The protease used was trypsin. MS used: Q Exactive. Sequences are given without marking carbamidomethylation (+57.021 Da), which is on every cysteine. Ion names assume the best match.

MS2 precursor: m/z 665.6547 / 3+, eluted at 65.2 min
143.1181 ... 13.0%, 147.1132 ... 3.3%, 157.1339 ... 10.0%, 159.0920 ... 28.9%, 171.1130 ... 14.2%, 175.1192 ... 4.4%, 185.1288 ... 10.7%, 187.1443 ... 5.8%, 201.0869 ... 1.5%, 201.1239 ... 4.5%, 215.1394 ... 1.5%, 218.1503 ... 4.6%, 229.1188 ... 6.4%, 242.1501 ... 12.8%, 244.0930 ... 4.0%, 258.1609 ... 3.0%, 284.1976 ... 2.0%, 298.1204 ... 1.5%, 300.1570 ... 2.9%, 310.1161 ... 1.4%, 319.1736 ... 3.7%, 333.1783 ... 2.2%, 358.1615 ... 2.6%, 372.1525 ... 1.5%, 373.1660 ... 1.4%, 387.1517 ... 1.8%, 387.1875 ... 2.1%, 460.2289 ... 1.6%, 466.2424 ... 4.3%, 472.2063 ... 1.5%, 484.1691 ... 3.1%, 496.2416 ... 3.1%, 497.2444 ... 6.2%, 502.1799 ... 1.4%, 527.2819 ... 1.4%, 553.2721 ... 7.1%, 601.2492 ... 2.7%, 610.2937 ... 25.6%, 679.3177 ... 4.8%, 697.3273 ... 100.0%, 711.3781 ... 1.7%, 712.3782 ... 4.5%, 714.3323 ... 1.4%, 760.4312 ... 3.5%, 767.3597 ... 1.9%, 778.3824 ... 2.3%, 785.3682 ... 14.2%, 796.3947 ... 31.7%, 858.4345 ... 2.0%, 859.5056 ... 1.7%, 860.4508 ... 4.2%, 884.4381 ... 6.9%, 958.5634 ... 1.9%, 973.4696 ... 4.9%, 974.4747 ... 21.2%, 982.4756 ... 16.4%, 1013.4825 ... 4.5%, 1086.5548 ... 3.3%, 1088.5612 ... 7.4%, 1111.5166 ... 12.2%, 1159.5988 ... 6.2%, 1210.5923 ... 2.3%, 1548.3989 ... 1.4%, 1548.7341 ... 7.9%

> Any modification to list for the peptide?
No, none to report.

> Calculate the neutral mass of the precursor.
1993.942 Da; that is (m/z − 1.00728) times 3.

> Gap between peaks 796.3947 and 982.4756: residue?
Difference 186.0809, in line with tryptophan (W) (residue mass 186.0793).

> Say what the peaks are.
175.1192 (y(1) +R), 319.1736 (y(3) +GS), 466.2424 (y(4) +F), 553.2721 (y(5) +S), 610.2937 (y(6) +G), 697.3273 (y(7) +S), 796.3947 (y(8) +V), 982.4756 (y(9) +W), 1111.5166 (y(10) +E), 1210.5923 (y(11) +V), 185.1288 (b(2) +AL), 284.1976 (b(3) +V), 714.3323 (b(7)), 785.3682 (b(8) +A), 884.4381 (b(9) +V), 1013.4825 (b(10) +E), 679.3177 (y(7)-18), 778.3824 (y(8)-18), 767.3597 (b(8)-18), 157.1339 (a(2)), 143.1181 (internal AV-28), 171.1130 (internal AV), 201.1239 (internal VE-28), 229.1188 (internal VE), 244.0930 (internal DGA), 300.1570 (internal AVE), 358.1615 (internal VEE), 159.0920 (immonium W)

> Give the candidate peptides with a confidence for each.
{"ALVEEDGAVEWVSGSFGSR": "99%"}